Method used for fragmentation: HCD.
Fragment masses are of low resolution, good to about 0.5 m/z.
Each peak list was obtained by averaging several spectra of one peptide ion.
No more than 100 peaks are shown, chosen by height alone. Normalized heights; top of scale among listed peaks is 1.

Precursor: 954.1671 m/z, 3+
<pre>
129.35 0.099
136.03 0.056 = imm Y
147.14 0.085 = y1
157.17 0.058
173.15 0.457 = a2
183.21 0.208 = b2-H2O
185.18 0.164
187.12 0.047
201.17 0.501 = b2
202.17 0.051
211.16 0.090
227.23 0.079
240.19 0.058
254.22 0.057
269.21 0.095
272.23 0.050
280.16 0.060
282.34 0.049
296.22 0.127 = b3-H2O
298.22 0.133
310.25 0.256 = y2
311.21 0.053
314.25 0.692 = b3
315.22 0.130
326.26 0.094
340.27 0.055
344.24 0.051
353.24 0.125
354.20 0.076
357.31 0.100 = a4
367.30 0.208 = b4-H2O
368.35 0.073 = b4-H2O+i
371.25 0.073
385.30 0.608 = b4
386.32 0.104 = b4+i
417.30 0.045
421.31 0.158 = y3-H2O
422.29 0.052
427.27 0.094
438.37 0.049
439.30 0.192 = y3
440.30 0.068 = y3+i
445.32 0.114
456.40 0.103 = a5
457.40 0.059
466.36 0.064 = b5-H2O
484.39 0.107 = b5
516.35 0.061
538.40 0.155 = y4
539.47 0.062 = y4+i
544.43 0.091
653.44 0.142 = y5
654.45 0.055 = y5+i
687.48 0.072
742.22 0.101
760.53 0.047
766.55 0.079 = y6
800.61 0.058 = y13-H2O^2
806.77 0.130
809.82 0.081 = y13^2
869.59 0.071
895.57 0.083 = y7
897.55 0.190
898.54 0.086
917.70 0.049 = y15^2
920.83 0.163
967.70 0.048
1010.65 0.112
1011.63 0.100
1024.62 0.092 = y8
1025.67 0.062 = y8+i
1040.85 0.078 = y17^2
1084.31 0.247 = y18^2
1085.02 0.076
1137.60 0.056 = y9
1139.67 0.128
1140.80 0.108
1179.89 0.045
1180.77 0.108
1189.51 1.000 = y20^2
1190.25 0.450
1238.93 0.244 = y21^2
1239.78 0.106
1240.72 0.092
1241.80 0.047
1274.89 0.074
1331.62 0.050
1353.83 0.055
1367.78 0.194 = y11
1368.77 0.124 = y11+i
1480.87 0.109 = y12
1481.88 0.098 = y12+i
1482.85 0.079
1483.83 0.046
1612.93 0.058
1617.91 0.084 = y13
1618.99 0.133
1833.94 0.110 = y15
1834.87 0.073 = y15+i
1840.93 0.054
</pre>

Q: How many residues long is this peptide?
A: 25 residues.

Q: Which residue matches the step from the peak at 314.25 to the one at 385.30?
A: The interval measures 71.05 and matches alanine (A), residue mass 71.04.

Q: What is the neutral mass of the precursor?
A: 2859.479 Da, found by subtracting 1.00728 from the m/z and multiplying the difference by 3.

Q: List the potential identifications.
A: SLLAVPISFVSEHIETLEEIDVEYK (near certain, 99%)

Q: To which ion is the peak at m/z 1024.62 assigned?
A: Assignment for m/z 1024.62: y8, i.e. the last 8 residues (EEIDVEYK), charge 1+.

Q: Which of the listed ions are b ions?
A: b2, b3, b4 and b5.

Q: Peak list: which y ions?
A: y1, y2, y3, y4, y5, y6, y7, y8, y9, y11, y12, y13, y15, y17, y18, y20 and y21.